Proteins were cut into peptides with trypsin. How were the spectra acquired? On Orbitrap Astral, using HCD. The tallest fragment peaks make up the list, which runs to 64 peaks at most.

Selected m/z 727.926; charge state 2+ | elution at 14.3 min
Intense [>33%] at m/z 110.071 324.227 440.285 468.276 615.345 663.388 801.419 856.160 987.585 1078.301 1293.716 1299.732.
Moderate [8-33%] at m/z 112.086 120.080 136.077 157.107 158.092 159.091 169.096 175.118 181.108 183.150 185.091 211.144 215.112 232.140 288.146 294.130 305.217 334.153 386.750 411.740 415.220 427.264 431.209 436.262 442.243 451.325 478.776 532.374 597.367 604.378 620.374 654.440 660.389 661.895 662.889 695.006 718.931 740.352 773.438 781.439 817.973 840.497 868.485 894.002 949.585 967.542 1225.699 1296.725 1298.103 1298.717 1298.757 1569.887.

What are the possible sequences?
- [+304.2071]-YFWPLLVGR, high

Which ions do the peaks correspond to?
112.086 (Imm-R-NH3) | 120.080 (Imm-F) | 136.077 (Imm-Y) | 157.107 (y1-H2O) | 158.092 (y1-NH3) | 159.091 (Imm-W) | 175.118 (y1) | 215.112 (y2-NH3) | 232.140 (y2) | 324.227 (internal PLL) | 427.264 (y4-NH3) | 431.209 (internal FWP) | 440.285 (a1) | 468.276 (b1) | 615.345 (b2) | 654.440 (y6) | 718.931 (precursor-H2O++) | 773.438 (a3) | 801.419 (b3) | 840.497 (y7) | 987.585 (y8)